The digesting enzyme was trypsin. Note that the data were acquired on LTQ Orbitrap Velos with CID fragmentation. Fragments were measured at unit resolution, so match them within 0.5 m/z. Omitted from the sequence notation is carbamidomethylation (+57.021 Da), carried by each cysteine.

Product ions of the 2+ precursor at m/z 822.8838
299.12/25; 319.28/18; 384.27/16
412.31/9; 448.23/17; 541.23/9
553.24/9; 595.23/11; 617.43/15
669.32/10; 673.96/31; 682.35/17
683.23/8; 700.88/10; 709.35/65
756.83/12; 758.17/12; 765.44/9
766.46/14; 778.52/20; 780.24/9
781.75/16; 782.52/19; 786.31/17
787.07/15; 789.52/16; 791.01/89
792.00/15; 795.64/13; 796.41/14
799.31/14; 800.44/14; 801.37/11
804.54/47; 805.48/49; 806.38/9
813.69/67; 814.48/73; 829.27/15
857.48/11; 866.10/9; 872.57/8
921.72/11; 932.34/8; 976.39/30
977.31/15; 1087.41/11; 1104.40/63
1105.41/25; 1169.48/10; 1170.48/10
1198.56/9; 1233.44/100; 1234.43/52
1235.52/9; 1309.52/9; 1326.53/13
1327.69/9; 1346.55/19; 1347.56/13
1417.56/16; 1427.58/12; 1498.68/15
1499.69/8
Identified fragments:
- y3 +TAK, 319.28
- y4 +E, 448.23
- y5 +F, 595.23
- y6 +S, 682.35
- y7 +M(+15.99), 829.27
- y8 +M(+15.99), 976.39
- y9 +Q, 1104.40
- y10 +E, 1233.44
- y10^2+, 617.43
- y11 +I, 1346.55
- y11^2+, 673.96
- y12 +A, 1417.56
- y12^2+, 709.35
- y13^2+ +N, 766.46
- b3 +LNA, 299.12
- b4 +I, 412.31
- b5 +E, 541.23
- b6 +Q, 669.32
- b11, 1326.53
- b12 +T, 1427.58
- b13 +A, 1498.68
- y9-17, 1087.41
- b7-17, 799.31
- b11-17, 1309.52
- a4, 384.27
- a10, 1169.48
- precursor-18^2+, 813.69
- y6 M+1, 683.23
- y8 M+1, 977.31
- y9 M+1, 1105.41
- y10 M+1, 1234.43
- b11 M+1, 1327.69
- y11 M+1, 1347.56
- b13 M+1, 1499.69
First choice: LNAIEQM(+15.99)M(+15.99)SFETAK
Chance of being right: 99%
Calculated mass: 1643.7535 Da
Error: -0.3 ppm
Intensity explained: 58%
Cleavages seen: 13 of 13